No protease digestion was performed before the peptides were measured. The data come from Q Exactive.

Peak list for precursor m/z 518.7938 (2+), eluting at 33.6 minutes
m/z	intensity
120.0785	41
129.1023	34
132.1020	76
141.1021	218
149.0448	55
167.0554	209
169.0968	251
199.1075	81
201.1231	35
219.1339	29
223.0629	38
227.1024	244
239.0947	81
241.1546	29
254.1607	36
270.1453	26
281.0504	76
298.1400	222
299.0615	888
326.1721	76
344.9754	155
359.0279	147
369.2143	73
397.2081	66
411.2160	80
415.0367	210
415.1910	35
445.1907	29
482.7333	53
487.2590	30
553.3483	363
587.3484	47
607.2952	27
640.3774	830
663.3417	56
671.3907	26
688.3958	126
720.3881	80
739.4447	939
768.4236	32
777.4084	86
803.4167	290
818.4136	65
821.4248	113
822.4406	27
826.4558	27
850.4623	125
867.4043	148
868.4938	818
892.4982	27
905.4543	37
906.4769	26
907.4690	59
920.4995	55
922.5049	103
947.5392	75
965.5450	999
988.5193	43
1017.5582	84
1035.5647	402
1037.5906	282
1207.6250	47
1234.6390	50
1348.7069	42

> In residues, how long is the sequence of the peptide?
10 residues.

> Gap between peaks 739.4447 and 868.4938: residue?
The difference is 129.0491, which corresponds to glutamate (E), residue mass 129.0426.

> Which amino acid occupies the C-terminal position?
The residue is leucine or isoleucine (L/I).

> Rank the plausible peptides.
APEVSPRPAL (confidence 0.99)

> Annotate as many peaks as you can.
- y9, 965.5450
- y7, 739.4447
- y6, 640.3774
- y8, 868.4938
- y5, 553.3483
- b2, 169.0968
- int(PE), 227.1024
- b3, 298.1400
- a2, 141.1021
- int(PE-CO), 199.1075
- y1, 132.1020
- int(PEV), 326.1721
- y9-H2O, 947.5392
- a4, 369.2143
- b4, 397.2081
- int(PR), 254.1607
- a3, 270.1453